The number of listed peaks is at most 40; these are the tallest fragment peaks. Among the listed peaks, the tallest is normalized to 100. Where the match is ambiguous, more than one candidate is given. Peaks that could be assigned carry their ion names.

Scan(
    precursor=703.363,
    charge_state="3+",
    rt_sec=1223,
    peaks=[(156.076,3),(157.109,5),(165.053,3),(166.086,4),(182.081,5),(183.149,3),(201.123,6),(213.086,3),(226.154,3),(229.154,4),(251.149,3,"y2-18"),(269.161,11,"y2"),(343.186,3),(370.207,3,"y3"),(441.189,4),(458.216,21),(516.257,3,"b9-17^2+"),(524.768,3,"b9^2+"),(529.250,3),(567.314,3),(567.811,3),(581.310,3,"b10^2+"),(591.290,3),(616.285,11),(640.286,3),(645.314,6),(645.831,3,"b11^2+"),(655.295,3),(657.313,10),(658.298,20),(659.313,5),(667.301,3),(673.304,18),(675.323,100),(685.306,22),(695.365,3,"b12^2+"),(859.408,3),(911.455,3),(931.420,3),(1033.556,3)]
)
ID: QARPTKNDHIEVWYTHL, probability 0.90
Mods: none
Chemical formula: C95H142N28O27
Matched intensity: 10%
Backbone bonds with an ion: 6 of 16
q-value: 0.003
Protein's organism: Nitrospira moscoviensis
Residues the ladder does not order: Q1-H9, W13-Y14, H16-L17

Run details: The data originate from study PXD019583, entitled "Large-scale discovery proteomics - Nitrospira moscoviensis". Sampled organism(s): Nitrospira moscoviensis. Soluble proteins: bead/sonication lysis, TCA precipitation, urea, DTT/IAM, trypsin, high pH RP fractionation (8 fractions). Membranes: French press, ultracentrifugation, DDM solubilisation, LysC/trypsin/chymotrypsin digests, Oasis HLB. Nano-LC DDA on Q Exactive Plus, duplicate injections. The protease here was chymotrypsin.